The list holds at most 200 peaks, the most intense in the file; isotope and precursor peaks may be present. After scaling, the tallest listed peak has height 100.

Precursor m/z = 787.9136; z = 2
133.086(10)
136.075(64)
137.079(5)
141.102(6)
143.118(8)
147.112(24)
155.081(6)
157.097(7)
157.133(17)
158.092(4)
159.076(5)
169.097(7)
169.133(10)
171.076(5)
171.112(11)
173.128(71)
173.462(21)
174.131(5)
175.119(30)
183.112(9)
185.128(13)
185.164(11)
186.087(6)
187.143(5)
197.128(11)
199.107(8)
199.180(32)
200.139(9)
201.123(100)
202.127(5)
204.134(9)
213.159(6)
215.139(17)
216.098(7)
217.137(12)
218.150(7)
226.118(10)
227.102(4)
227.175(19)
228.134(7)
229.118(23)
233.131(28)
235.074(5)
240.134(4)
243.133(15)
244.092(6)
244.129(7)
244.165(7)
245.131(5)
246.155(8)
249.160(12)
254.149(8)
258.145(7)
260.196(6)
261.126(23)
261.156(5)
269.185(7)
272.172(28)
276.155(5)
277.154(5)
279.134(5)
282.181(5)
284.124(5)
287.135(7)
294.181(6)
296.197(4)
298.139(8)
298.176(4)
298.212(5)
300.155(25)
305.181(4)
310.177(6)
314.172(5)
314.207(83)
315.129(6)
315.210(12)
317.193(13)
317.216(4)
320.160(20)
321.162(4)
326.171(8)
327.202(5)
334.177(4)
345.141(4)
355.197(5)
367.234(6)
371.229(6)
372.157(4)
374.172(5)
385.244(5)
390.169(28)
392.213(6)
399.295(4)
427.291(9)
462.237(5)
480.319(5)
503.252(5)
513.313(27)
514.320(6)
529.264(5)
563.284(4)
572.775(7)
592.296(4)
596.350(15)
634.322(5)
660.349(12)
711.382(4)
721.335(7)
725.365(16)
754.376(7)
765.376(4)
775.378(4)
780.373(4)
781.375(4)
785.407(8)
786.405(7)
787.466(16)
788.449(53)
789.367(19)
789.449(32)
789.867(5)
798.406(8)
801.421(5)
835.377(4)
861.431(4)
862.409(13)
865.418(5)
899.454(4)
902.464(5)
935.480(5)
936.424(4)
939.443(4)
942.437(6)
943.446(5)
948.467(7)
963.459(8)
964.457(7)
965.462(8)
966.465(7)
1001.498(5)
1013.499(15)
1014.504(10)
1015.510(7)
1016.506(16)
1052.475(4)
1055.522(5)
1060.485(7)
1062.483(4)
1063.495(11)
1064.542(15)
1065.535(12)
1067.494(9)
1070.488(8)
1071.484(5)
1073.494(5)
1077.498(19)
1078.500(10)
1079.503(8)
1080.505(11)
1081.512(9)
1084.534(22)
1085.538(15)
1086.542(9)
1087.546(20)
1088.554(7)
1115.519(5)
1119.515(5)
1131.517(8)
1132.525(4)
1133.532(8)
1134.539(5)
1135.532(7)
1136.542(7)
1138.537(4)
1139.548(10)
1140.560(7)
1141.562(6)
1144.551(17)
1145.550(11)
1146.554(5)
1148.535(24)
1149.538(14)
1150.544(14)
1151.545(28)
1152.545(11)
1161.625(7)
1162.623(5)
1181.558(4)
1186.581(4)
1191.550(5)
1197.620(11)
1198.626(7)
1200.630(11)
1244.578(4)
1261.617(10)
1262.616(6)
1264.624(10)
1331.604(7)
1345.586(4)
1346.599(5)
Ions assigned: 175.119 y1 +R; 246.155 y2 +A; 317.193 y3 +A; 513.313 y5 +PV; 660.349 y6 +M[Oxidation]; 775.378 y7 +D; 862.409 y8 +S; 963.459 y9 +T; 1077.498 y10 +N; 1148.535 y11 +A; 1261.617 y12 +I; 201.123 b2 +TV; 314.207 b3 +L; 427.291 b4 +I; 158.092 y1-NH3; 596.350 y6-CH4SO; 711.382 y7-CH4SO; 798.406 y8-CH4SO; 899.454 y9-CH4SO; 1013.499 y10-CH4SO; 1084.534 y11-CH4SO; 1131.517 y11-NH3; 1197.620 y12-CH4SO; 183.112 b2-H2O; 296.197 b3-H2O; 480.319 b5-H2O; 173.128 a2; 399.295 a4; 287.135 internal ANT; 298.212 internal LIA; 174.131 a2 M+1; 202.127 b2 M+1; 315.210 b3 M+1; 514.320 y5 M+1; 964.457 y9 M+1; 965.462 y9 M+2; 966.465 y9 M+3; 1014.504 y10-CH4SO M+1; 1015.510 y10-CH4SO M+2; 1078.500 y10 M+1; 1079.503 y10 M+2; 1085.538 y11-CH4SO M+1; 1086.542 y11-CH4SO M+2; 1132.525 y11-NH3 M+1; 1149.538 y11 M+1; 1150.544 y11 M+2; 1198.626 y12-CH4SO M+1; 1262.616 y12 M+1
Sequence: TVLIANTSDM[Oxidation]PVAAR
ID confidence: 0.99
Other candidates: none
PTMs: oxidation on M10
Formula: C66H115N19O23S
Monoisotopic mass: 1573.8134 Da
Bond coverage: 12 of 14
Neutral mass: 1573.813 Da
Order taken from the database: T1-V2, P11-V12

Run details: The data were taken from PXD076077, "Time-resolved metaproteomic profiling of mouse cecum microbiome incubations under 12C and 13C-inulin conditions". Cecal microbial cells incubated anaerobically at 37 °C in 10-fold diluted Gifu medium with 4 g/l inulin or U-13C-inulin; proteins trypsin-digested; label-free DDA LC-MS/MS on Orbitrap Fusion. Peptides were generated by digestion with trypsin. The instrument in this experiment was Orbitrap Fusion; ions were fragmented by HCD.